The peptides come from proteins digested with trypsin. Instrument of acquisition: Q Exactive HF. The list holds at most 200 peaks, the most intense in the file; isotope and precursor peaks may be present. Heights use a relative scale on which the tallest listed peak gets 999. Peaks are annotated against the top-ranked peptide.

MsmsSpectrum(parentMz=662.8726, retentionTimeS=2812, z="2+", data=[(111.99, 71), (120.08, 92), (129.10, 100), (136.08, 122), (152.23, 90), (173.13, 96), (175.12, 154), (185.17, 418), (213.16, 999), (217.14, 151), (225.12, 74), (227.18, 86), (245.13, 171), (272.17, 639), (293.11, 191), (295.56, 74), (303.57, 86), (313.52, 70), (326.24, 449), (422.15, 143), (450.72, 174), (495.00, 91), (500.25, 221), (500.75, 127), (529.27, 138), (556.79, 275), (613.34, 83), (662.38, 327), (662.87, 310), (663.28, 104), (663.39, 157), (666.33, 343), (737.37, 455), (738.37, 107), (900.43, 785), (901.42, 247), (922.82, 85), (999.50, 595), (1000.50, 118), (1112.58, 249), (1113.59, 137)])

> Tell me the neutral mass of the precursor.
With 1.00728 as the proton mass, (m/z − 1.00728) × 2 = 1323.731 Da.

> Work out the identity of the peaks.
175.12 is y_1 +R, 272.17 is y_2 +P, 529.27 is y_4 +QE, 666.33 is y_5 +H, 737.37 is y_6 +A, 900.43 is y_7 +Y, 450.72 is y_7^2+, 999.50 is y_8 +V, 500.25 is y_8^2+, 1112.58 is y_9 +I, 556.79 is y_9^2+, 613.34 is y_10^2+ +L, 213.16 is b_2 +VL, 326.24 is b_3 +I, 185.17 is a_2, 662.87 is p^2+, 136.08 is immonium Y, 500.75 is y_8^2+ 13C, 738.37 is y_6 13C, 901.42 is y_7 13C, 1000.50 is y_8 13C, 1113.59 is y_9 13C

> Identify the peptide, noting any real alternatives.
VLIVYAHQEPR
P(correct): 0.99

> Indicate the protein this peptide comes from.
Ribosyldihydronicotinamide dehydrogenase [quinone] (NQO2, Q3SZT2), residues 6 to 16.

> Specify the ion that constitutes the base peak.
m/z: 213.16 | Ion: b_2 | Description: the first 2 residues (VL), charge 1+